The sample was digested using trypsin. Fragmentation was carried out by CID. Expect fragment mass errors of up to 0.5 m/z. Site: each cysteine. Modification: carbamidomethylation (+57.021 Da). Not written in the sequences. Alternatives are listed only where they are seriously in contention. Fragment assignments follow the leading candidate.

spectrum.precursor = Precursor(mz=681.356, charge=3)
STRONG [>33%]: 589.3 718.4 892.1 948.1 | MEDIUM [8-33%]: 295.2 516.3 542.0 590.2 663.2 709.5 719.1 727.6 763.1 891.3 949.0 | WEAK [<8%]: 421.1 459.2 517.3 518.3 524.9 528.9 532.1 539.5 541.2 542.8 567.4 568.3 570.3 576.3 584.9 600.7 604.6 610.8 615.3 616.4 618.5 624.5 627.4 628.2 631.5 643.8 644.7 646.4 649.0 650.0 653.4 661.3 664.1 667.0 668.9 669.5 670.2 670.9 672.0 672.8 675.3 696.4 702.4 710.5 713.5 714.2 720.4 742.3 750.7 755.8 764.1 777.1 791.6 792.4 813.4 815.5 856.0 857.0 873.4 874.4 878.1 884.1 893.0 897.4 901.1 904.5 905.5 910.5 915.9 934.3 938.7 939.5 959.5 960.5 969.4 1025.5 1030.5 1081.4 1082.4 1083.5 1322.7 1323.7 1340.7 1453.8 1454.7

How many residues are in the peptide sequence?
Residue count: 20.

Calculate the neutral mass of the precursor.
Neutral mass = 3 × (m/z − 1.00728) = 2041.046 Da.

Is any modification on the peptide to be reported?
Negative.

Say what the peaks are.
| m/z | ion |
|---|---|
| 589.3 | y5 |
| 295.2 | y5++ |
| 904.5 | y8 +DSI |
| 815.5 | y15++ |
| 901.1 | y17++ +GN |
| 542.0 | b6 |
| 910.5 | b10 |
| 1025.5 | b11 +D |
| 1340.7 | b14 +IDS |
| 1453.8 | b15 +I |
| 727.6 | b15++ |
| 892.1 | y17-H2O++ |
| 718.4 | b15-H2O++ |
| 590.2 | y5 isotope |
| 905.5 | y8 isotope |
| 1454.7 | b15 isotope |

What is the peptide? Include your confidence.
1) GLAGNEPATVDIDSIPGFIR (confidence 0.99)

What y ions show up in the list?
y5, y8, y15 and y17.

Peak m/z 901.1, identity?
The ion y17++ accounts for m/z 901.1: the last 17 residues (GNEPATVDIDSIPGFIR), charge 2+.

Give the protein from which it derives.
L-serine dehydratase 1 (sdaA, P16095), residues 69 to 88.